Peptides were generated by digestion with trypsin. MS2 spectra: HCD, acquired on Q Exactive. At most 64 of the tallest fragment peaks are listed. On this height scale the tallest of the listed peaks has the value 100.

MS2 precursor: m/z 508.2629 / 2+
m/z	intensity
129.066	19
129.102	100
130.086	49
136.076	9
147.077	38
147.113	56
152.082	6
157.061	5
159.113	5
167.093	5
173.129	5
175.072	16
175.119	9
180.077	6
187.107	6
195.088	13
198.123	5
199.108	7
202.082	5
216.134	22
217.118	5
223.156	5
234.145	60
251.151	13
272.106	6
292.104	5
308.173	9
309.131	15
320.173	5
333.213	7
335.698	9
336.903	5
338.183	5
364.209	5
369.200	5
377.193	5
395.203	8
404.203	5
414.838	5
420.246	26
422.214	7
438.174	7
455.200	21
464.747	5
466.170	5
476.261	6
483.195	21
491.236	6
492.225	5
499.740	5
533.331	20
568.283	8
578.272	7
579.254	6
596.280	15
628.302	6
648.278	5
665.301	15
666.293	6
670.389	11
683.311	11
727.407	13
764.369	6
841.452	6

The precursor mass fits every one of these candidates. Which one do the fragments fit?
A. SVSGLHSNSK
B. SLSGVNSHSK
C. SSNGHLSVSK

C (SSNGHLSVSK).

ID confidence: confident
Assignments: 147.11 -> y1 +K | 234.15 -> y2 +S | 333.21 -> y3 +V | 420.25 -> y4 +S | 533.33 -> y5 +L | 670.39 -> y6 +H | 335.70 -> y6++ | 727.41 -> y7 +G | 364.21 -> y7++ | 841.45 -> y8 +N | 464.75 -> y9++ +S | 175.07 -> b2 +SS | 483.20 -> b5 +NGH | 596.28 -> b6 +L | 683.31 -> b7 +S | 129.10 -> y1-H2O | 130.09 -> y1-NH3 | 216.13 -> y2-H2O | 217.12 -> y2-NH3 | 157.06 -> b2-H2O | 466.17 -> b5-NH3 | 578.27 -> b6-H2O | 579.25 -> b6-NH3 | 665.30 -> b7-H2O | 764.37 -> b8-H2O | 147.08 -> a2 | 455.20 -> a5 | 568.28 -> a6 | 159.11 -> internal-SV-CO | 167.09 -> internal-GH-CO | 187.11 -> internal-SV | 195.09 -> internal-GH | 202.08 -> internal-SN | 223.16 -> internal-HL-CO | 251.15 -> internal-HL | 308.17 -> internal-GHL | 309.13 -> internal-NGH | 320.17 -> internal-HLS-H2O | 338.18 -> internal-HLS | 395.20 -> internal-GHLS | 422.21 -> internal-NGHL